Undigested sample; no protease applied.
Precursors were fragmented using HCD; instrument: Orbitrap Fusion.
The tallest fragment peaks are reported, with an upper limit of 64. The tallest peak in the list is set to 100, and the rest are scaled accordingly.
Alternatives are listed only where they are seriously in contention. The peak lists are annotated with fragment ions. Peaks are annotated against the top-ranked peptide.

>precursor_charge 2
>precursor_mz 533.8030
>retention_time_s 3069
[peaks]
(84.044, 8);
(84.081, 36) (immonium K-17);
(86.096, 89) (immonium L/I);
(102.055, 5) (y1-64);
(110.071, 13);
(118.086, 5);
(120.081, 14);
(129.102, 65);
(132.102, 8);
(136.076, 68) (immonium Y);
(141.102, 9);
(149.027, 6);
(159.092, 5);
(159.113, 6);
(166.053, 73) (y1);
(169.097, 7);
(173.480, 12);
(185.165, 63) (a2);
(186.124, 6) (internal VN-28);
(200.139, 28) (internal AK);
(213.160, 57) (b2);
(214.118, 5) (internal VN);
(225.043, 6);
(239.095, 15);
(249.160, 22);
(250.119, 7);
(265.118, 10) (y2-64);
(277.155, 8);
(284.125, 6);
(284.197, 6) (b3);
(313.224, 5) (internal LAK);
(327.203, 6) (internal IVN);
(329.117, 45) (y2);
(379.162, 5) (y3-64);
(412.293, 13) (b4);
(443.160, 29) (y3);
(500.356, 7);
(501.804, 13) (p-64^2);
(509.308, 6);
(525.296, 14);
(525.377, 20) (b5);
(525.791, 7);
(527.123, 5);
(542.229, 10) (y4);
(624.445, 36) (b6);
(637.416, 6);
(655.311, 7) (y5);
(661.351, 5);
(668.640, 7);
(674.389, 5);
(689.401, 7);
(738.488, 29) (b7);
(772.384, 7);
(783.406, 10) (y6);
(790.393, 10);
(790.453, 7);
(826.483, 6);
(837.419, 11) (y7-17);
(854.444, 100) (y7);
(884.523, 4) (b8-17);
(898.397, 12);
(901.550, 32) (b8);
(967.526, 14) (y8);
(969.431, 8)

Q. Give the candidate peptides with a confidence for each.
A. VLAKIVNYM[Oxidation]
Confidence in the match: 99%

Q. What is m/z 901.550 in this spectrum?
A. The identity of the m/z 901.550 peak is b8: the first 8 residues (VLAKIVNY), charge 1+.